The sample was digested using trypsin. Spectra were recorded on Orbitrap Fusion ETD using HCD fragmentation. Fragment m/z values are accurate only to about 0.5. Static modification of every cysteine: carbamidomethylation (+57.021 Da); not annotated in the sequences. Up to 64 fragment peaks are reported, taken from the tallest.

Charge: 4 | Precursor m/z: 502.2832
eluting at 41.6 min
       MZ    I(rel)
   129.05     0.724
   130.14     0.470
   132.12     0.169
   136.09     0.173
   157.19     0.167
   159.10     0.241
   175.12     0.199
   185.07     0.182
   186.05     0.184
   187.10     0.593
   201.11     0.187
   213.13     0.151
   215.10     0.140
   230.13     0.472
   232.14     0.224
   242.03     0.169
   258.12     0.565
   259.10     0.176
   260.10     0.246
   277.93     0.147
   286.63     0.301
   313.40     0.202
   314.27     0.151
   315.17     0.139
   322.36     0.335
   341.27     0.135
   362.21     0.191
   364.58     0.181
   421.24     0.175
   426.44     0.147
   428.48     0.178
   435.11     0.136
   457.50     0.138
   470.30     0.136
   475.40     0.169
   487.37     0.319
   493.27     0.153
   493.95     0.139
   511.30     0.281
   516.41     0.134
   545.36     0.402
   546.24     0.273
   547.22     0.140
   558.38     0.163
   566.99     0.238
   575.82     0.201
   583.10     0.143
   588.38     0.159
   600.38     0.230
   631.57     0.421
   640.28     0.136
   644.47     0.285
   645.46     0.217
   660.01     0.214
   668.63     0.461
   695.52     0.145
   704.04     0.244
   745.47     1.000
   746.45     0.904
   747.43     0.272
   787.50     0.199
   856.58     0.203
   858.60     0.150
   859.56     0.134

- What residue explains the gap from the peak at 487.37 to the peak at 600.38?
  gap=113.01; residue=leucine or isoleucine (L/I); residue mass=113.08

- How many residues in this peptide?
  A total of 18 residues.

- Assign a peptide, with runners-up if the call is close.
  CVKVLAGQEYAAKIINTK, probability 0.99

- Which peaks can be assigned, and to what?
  362.21	y(3)
475.40	y(4)
588.38	y(5)
787.50	y(7)
858.60	y(8)
575.82	y(10)++
668.63	y(12)++
704.04	y(13)++
260.10	b(2)
487.37	b(4)
600.38	b(5)
856.58	b(8)
493.27	b(9)++
129.05	y(1)-H2O
242.03	b(2)-H2O
232.14	a(2)
136.09	imm(Y)